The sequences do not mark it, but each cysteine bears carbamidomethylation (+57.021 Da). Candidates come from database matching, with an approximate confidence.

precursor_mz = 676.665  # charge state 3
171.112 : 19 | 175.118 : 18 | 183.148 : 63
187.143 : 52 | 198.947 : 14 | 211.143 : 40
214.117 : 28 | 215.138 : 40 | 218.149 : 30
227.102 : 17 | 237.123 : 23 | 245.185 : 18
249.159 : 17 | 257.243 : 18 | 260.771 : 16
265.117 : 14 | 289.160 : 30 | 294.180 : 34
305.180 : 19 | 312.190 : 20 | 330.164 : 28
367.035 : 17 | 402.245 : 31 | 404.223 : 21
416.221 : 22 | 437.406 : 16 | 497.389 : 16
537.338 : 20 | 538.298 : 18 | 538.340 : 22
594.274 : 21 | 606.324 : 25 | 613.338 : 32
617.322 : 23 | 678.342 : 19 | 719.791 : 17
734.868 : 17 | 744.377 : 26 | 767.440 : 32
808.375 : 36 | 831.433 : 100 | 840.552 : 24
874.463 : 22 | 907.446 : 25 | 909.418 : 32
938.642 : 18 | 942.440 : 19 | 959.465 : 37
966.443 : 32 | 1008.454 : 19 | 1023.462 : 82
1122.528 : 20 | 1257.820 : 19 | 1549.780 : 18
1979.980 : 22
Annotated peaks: y1 = 175.118, internal-VGG = 214.117, a2 = 237.123, b2 = 265.117, y3 = 289.160, internal-TEV = 330.164, y4 = 402.245, b5 = 594.274, y6-CH4SO = 613.338, y7-CH4SO = 744.377, y7 = 808.375, y8 = 909.418, y10-CH4SO = 959.465, y9 = 966.443, y10 = 1023.462, y11 = 1122.528
Call: YTTEVVVNVGGTMQM(+15.99)LGGR, probability 75% or YTTEVVVNVGGTM(+15.99)QMLGGR, probability 25%

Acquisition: Proteins were subjected to digestion with trypsin. The mass spectrometer used was Orbitrap Fusion Lumos, with HCD as the fragmentation method.